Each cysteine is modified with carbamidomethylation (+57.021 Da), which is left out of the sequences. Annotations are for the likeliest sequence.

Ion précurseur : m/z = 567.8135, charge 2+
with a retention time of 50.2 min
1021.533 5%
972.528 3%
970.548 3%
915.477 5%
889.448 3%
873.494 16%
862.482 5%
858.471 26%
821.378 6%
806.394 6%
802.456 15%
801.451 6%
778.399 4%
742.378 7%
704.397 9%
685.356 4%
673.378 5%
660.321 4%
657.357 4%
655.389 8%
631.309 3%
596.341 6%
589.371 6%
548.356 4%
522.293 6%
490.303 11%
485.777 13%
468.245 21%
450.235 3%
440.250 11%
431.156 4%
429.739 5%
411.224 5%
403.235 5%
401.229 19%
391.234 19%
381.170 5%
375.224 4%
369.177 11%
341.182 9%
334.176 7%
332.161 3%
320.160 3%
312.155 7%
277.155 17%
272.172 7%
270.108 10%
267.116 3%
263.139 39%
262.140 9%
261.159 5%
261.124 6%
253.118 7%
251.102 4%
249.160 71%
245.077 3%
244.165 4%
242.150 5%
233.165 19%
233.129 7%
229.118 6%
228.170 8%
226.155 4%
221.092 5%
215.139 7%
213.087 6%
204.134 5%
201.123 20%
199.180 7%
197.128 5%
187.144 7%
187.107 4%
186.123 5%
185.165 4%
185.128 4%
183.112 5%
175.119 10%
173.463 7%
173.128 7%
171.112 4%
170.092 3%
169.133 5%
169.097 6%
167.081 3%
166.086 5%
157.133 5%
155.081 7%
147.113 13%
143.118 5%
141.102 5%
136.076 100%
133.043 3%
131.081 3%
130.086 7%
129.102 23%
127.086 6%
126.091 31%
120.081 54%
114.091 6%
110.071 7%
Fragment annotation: 166.086 y1; 263.139 y2; 391.234 y3; 490.303 y4; 589.371 y5; 704.397 y6; 801.451 y7; 401.229 y7^2; 858.471 y8; 429.739 y8^2; 1021.533 y9; 277.155 b2; 334.176 b3; 249.160 a2; 127.086 internal-GP-28; 155.081 internal-GP; 213.087 internal-PD; 221.092 internal-YG; 226.155 internal-KP; 228.170 internal-VK; 270.108 internal-GPD; 312.155 internal-PDV; 369.177 internal-GPDV; 411.224 internal-PDVV; 120.081 F immonium; 136.076 Y immonium
Sequence: LYGPDVVKPF - 99%
Mods: none; Precursor error: +0.3 ppm; Bond coverage: 9 of 9; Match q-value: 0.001; Observed mass: 1133.612 Da; Residues the ladder does not order: none

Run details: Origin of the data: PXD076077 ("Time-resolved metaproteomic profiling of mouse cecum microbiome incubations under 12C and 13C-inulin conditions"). Digestion enzyme: trypsin. The instrument in this experiment was Orbitrap Fusion; ions were fragmented by HCD.